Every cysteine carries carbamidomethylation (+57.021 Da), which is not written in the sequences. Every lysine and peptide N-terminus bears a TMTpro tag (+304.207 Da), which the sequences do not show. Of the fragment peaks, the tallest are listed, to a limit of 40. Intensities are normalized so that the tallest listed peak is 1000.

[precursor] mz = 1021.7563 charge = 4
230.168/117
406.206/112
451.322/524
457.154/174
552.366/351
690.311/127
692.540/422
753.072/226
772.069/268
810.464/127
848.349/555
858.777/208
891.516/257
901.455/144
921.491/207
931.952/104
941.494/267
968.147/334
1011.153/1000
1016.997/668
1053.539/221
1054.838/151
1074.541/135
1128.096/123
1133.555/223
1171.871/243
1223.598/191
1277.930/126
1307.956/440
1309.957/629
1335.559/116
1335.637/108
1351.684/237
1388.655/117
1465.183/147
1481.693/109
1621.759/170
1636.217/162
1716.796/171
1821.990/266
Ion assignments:
y1 +K	451.322
y2 +T	552.366
y4 +EE	810.464
y7 +GGE	1053.539
b16^2	1351.684
b16^3	901.455
b18^3 +EA	968.147
b19^3 +E	1011.153
y5-H2O	921.491
Interpretation: EAKEEEGKEEEGGEEEEAEGGEEETK (confidence 0.60)

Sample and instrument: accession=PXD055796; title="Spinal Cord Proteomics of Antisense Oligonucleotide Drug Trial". Species: Homo sapiens. Conditions of this sample: run type: fraction series; material: spinal cord tissue; extract: high-pH reversed-phase peptide fraction; fraction: 24. For digestion, trypsin was used. The measurements used Orbitrap Astral as the mass spectrometer and HCD for fragmentation.